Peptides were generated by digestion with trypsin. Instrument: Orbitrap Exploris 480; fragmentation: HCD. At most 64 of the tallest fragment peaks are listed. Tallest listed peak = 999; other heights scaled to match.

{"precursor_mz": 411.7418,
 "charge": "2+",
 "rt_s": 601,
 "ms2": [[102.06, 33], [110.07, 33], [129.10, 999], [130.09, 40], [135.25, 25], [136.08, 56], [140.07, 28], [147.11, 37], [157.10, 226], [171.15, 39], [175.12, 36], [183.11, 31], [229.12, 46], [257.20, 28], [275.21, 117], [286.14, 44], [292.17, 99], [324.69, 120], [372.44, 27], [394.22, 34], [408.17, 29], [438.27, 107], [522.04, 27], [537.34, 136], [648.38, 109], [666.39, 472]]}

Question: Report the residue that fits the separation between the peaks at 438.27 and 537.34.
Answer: A residue mass of 99.07, that of valine (V), matches the observed gap of 99.07.

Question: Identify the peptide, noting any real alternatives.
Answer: GVEVYKK, probability 99%

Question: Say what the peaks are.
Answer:
- immonium E, 102.06
- a2, 129.10
- y1-NH3, 130.09
- immonium Y, 136.08
- y1, 147.11
- b2, 157.10
- internal-VE, 229.12
- y2, 275.21
- b3, 286.14
- internal-YK, 292.17
- y5-H2O++, 324.69
- y3, 438.27
- y4, 537.34
- y5-H2O, 648.38
- y5, 666.39

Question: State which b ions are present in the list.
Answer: b2 and b3.

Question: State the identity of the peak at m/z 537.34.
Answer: Identity of m/z 537.34: y4 - the last 4 residues (VYKK), charge 1+.